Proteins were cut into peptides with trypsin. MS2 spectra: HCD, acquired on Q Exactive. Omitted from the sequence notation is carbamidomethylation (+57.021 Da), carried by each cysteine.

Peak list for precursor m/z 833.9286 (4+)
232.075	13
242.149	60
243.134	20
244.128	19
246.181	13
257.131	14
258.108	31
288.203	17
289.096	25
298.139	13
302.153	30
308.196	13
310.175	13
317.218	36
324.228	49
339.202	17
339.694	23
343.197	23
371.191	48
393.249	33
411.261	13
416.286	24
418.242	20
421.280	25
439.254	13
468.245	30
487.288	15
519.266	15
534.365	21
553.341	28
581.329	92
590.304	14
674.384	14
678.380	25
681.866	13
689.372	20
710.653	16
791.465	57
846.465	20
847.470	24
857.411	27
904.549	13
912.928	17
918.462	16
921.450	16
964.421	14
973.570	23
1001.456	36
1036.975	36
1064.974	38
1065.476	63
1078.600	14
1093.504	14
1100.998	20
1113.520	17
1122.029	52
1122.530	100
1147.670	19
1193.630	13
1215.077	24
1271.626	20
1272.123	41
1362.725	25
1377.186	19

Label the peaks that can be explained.
- y2 +VK, 246.181
- y3 +A, 317.218
- y4 +V, 416.286
- y5 +H, 553.341
- y8 2+ +PNA, 418.242
- y10 +KD, 1078.600
- y11 +D, 1193.630
- y15 2+, 857.411
- y17 2+ +CQ, 1001.456
- y18 2+ +A, 1036.975
- y20 2+ +GL, 1122.029
- y22 2+ +SV, 1215.077
- y23 2+ +L, 1271.626
- b3 +IGA, 242.149
- b4 +E, 371.191
- b5 +P, 468.245
- b6 +L, 581.329
- b7 +P, 678.380
- b8 +I, 791.465
- b9 +L, 904.549
- b12 +SVG, 1147.670
- y16-NH3 2+, 912.928
- y20-NH3 2+, 1113.520
- b10-H2O, 973.570
- a4, 343.197
- internal AC, 232.075
- internal DK, 244.128
- internal GAE, 258.108
- internal CQ, 289.096
- internal AEP, 298.139
- internal PLP, 308.196
- internal LPI, 324.228
- internal PILS, 411.261
- internal PLPI, 421.280
- internal PNAHV, 519.266
- internal PLPIL, 534.365
- internal PNAHVA, 590.304
- y20 2+ isotope, 1122.530
- y23 2+ isotope, 1272.123

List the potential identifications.
#1 IGAEPLPILSVGLACQYQNDDKDPNAHVAVK (prob. 99%)